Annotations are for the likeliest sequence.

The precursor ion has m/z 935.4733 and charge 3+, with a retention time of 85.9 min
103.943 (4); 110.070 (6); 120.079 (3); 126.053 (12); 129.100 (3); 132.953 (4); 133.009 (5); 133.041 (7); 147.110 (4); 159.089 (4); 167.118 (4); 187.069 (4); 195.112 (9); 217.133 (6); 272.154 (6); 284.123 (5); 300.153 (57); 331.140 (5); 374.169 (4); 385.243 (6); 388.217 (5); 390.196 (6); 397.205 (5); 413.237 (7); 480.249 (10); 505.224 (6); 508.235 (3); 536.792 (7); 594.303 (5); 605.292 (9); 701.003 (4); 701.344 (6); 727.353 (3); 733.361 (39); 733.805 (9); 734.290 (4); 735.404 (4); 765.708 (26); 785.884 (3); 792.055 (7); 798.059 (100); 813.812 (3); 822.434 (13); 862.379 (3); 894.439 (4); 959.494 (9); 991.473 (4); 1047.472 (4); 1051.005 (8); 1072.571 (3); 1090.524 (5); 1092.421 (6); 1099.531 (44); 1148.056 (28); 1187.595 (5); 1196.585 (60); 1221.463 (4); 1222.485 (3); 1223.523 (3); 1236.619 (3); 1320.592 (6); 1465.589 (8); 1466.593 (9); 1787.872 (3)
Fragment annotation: {"y1 +K": 147.110, "y4 +SGP": 388.217, "y7 +YAL": 735.404, "y8 +S": 822.434, "y9 +H": 959.494, "y9++": 480.249, "y10 +L": 1072.571, "y10++": 536.792, "y11 +D": 1187.595, "y11++": 594.303, "y13++ +VD": 701.344, "y17": 1787.872, "y17++": 894.439, "y20++ +PTD": 1051.005, "y21++ +P": 1099.531, "y22++ +P": 1148.056, "y23++ +P": 1196.585, "b2 +AD": 187.069, "b3 +L": 300.153, "b4 +L": 413.237, "y1-H2O": 129.100, "y21-H2O++": 1090.524, "a4": 385.243, "int. PP-CO": 167.118, "int. PP": 195.112, "int. PPPTD": 508.235, "int. PPPPTD": 605.292, "immonium H": 110.070}
Best hit: ADLLPPPPTDGSLEVDDLHSYALSGPK (99%)
Modifications: none
Molecular formula: C125H194N30O43
Precursor mass error: +2.3 ppm
Bonds covered: 15 of 26
Protein's organism: Marchantia polymorpha
Observed mass: 2803.398 Da

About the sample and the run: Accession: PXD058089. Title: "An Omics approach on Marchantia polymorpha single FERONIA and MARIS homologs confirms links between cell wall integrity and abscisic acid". Material from Marchantia polymorpha was analysed. Thalli with rhizoids ground, urea/DTT extraction, chloroform-methanol precipitation, trypsin digest; pooled library SCX StageTip fractionation; EASY-nLC 1200 C18 nanoLC, Q Exactive Plus, data-dependent Top15 HCD. Sample conditions: run type: fraction series; material: thallus with rhizoids; pooled conditions: Tak-1, Tak-2, Mpfer-1, Mpmri-1; extract: strong cation exchange fractionation; fraction: SCX fraction 5. Digestion: trypsin. Run on Q Exactive Plus, fragmented with HCD.